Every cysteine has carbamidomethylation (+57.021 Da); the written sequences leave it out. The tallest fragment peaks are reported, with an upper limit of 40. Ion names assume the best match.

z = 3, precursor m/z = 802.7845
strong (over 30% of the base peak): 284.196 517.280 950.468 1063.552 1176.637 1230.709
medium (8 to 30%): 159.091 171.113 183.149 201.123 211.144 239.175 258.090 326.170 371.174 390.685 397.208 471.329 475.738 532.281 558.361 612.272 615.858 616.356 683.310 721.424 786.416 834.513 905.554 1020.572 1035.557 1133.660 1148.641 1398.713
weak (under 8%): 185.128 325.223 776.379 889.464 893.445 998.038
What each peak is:
ion	m/z
y4	471.329
y5 +S	558.361
y6 +Y	721.424
y7 +I	834.513
y8 +A	905.554
y9 +D	1020.572
y10 +I	1133.660
y11 +P	1230.709
y11++	615.858
b5	612.272
b6 +A	683.310
b7++ +P	390.685
b8 +I	893.445
b9 +G	950.468
b9++	475.738
b10 +L	1063.552
b10++	532.281
b11 +I	1176.637
a10	1035.557
a11	1148.641
IG internal	171.113
PI-CO internal	183.149
AI internal	185.128
PI internal	211.144
IGL internal	284.196
PVK internal	325.223
PID internal	326.170
DAPI internal	397.208
y11++ 13C	616.356
Sequences that fit:
1. NRPEDAPIGLIPIDAIYSPVKK, almost certain, 99%
Formula: C110H180N28O32 | Monoisotopic mass: 2405.3318 Da | Error: -0.1 ppm | Cleavages seen: 14 of 21 | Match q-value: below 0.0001 | Source protein: DNA-directed RNA polymerase subunit alpha (rpoA, Q5LW32) | Species: Ruegeria pomeroyi | Measured neutral mass: 2405.332 Da

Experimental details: The study's record names Alteromonas macleodii and Ruegeria pomeroyi DSS-3. Sample details: strain: DSS-3; material: cells; medium: glucose + acetate. The peptides result from digestion with trypsin. The data come from Orbitrap Fusion.